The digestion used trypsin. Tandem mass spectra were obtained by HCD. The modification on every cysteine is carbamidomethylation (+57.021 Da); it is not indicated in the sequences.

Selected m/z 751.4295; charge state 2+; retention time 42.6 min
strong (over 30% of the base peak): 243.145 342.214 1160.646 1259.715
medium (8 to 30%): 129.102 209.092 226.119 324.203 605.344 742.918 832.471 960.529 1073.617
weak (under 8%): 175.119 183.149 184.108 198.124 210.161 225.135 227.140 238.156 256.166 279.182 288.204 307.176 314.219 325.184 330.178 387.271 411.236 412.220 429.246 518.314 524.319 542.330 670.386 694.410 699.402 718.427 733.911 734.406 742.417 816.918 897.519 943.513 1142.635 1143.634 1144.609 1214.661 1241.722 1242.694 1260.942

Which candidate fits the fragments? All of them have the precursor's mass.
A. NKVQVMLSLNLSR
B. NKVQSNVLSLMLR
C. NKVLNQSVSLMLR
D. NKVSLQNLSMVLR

D; NKVSLQNLSMVLR. Matches (b and y ions) = 6 for A, 8 for B, 9 for C and 19 for D.

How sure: 0.99
Annotation: y1 (175.119) | y2 (288.204) | y3 (387.271) | y4 (518.314) | y5 (605.344) | y6 (718.427) | y7 (832.471) | y8 (960.529) | y9 (1073.617) | y10 (1160.646) | y11 (1259.715) | y12²⁺ (694.410) | b2 (243.145) | b3 (342.214) | b4 (429.246) | b5 (542.330) | b6 (670.386) | b8 (897.519) | b11 (1214.661) | y8-NH3 (943.513) | y10-H2O (1142.635) | y11-NH3 (1242.694) | b2-H2O (225.135) | b2-NH3 (226.119) | b3-H2O (324.203) | b3-NH3 (325.184) | b4-H2O (411.236) | b4-NH3 (412.220) | b5-H2O (524.319) | a3 (314.219) | p-H2O²⁺ (742.417) | p-NH3²⁺ (742.918)